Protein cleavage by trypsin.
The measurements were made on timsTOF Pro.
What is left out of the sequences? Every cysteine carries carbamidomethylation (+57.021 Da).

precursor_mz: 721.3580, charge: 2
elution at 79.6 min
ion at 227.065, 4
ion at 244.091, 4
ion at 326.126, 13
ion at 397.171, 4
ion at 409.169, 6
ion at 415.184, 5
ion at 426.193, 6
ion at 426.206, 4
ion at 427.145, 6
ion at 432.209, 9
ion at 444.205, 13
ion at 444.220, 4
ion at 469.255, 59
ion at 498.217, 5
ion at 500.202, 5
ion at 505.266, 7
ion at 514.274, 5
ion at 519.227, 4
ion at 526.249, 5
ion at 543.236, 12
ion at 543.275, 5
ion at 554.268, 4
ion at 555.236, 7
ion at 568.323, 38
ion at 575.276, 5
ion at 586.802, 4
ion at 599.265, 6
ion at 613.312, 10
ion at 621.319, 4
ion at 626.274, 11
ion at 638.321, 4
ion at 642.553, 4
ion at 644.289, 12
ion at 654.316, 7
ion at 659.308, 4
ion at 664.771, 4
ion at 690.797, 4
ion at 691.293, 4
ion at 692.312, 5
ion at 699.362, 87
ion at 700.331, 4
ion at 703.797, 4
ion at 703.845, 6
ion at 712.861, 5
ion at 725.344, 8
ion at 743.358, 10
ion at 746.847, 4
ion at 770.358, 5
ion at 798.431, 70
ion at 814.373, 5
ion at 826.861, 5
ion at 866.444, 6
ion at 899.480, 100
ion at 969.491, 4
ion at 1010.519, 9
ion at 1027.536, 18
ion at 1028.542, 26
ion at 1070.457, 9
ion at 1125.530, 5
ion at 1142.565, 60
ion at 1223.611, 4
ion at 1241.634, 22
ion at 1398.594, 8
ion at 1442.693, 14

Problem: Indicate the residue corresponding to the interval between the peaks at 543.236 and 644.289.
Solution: The peaks are 101.053 apart, matching threonine (T) with residue mass 101.048.

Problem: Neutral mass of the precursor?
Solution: M = (m/z − 1.00728) × 2 = 1440.701 Da.

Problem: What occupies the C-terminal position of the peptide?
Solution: Arginine [R].

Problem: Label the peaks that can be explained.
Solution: 469.255 is y3 +FFR, 568.323 is y4 +V, 699.362 is y5 +M, 798.431 is y6 +V, 899.480 is y7 +T, 1027.536 is y8 +Q, 514.274 is y8^2+, 1142.565 is y9 +D, 1241.634 is y10 +V, 621.319 is y10^2+, 415.184 is b4, 543.236 is b5 +Q, 644.289 is b6 +T, 743.358 is b7 +V, 1010.519 is y8-NH3, 505.266 is y8-H2O^2+, 1125.530 is y9-NH3, 1223.611 is y10-H2O, 397.171 is b4-H2O, 626.274 is b6-H2O, 725.344 is b7-H2O, 244.091 is internal DQ, 444.205 is internal VDQT

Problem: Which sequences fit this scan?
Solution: {"AEVDQTVMVFFR": "99%"}

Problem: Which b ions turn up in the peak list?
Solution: b4, b5, b6 and b7.